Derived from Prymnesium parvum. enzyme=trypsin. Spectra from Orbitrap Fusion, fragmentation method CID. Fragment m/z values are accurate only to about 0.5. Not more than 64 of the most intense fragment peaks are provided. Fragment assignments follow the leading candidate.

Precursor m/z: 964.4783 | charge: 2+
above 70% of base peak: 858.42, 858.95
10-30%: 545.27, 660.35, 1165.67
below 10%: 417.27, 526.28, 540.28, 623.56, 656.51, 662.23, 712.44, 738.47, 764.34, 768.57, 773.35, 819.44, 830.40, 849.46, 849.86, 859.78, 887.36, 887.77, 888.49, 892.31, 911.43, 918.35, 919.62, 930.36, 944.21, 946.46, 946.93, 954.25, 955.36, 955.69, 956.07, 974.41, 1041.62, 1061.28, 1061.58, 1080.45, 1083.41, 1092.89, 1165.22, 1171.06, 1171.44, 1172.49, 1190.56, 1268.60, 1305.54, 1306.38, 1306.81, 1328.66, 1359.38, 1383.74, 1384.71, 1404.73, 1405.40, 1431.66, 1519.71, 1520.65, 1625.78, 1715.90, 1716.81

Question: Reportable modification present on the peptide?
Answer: No, nothing to report.

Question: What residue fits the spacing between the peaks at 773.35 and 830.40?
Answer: Spacing 57.05 -> glycine (G), residue mass 57.02.

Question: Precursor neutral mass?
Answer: A neutral mass of 1926.942 Da follows from (m/z − 1.00728) × 2.

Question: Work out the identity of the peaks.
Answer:
417.27 → y3
545.27 → y5
660.35 → y6
773.35 → y7
830.40 → y8
887.36 → y9
974.41 → y10
1061.58 → y11
1190.56 → y12
1305.54 → y13
1404.73 → y14
1519.71 → y15
1715.90 → y17
858.42 → y17++
738.47 → b7
1041.62 → b10
1268.60 → b13
1383.74 → b14
1172.49 → y12-H2O
849.46 → b8-H2O
1080.45 → b11-H2O
955.69 → prec-H2O++
1306.38 → y13 M+1
1520.65 → y15 M+1
1716.81 → y17 M+1

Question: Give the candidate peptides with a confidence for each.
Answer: LVPVDVDESSGGLDGALER
Probability correct: 99%
Close rivals: n/a

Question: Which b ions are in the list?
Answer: b7, b10, b13 and b14.

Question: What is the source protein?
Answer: Methylosome subunit pICln (AB1Y20_009784, A0AB34K5H8), residues 152 to 170.

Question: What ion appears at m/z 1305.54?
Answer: The ion at m/z 1305.54 is y13, corresponding to the last 13 residues (DESSGGLDGALER), charge 1+.

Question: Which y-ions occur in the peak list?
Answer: y3, y5, y6, y7, y8, y9, y10, y11, y12, y13, y14, y15 and y17.